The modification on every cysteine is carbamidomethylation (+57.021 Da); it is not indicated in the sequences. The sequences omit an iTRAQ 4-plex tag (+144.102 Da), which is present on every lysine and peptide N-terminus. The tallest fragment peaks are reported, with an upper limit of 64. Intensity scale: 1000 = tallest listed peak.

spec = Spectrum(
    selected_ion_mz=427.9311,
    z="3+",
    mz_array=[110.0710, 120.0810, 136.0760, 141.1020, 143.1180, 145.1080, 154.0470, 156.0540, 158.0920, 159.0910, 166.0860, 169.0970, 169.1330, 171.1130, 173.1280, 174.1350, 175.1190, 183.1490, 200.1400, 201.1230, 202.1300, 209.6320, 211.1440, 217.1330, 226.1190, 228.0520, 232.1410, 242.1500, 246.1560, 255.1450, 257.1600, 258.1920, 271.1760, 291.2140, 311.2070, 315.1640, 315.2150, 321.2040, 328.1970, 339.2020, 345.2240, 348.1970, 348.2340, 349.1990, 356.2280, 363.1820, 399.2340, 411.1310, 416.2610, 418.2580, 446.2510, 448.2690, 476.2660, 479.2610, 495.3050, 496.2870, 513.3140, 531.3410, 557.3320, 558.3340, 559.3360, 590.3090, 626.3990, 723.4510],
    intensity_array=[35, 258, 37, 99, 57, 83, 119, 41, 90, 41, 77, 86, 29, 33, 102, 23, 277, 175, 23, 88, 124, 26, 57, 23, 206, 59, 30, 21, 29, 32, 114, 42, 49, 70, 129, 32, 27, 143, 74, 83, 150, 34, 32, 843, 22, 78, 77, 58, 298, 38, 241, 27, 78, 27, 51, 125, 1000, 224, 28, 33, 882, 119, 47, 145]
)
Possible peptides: {"GFPLPLPAGIR": 0.99}
Mods: only the fixed ones
Precursor mass error: -0.9 ppm
Share of listed intensity explained: 79%
Cleavages seen: 9 of 10
From protein: Bactericidal permeability-increasing protein (Bpi, Q67E05)
Location: 451-461
Organism: Mus musculus
Measured neutral mass: 1280.771 Da
Explained peaks:
- y1, 175.1190
- y3, 345.2240
- y4, 416.2610
- y5, 513.3140
- y5^2+, 257.1600
- y6, 626.3990
- y7, 723.4510
- b1, 202.1300
- b2, 349.1990
- b3, 446.2510
- b4, 559.3360
- y1-NH3, 158.0920
- y2-NH3, 271.1760
- y3-NH3, 328.1970
- y4-NH3, 399.2340
- y5-NH3, 496.2870
- a1, 174.1350
- a2, 321.2040
- a3, 418.2580
- a4, 531.3410
- internal PA-CO, 141.1020
- internal GI-CO, 143.1180
- internal PA, 169.0970
- internal GI, 171.1130
- internal PL-CO, 183.1490
- internal PL, 211.1440
- internal PAG, 226.1190
- internal AGI, 242.1500
- internal LPAG, 339.2020
- imm F, 120.0810
- intact tag, 145.1080

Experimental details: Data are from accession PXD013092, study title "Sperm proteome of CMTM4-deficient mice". Species sampled: Mus musculus. Protein cleavage by trypsin. Recorded on Q Exactive.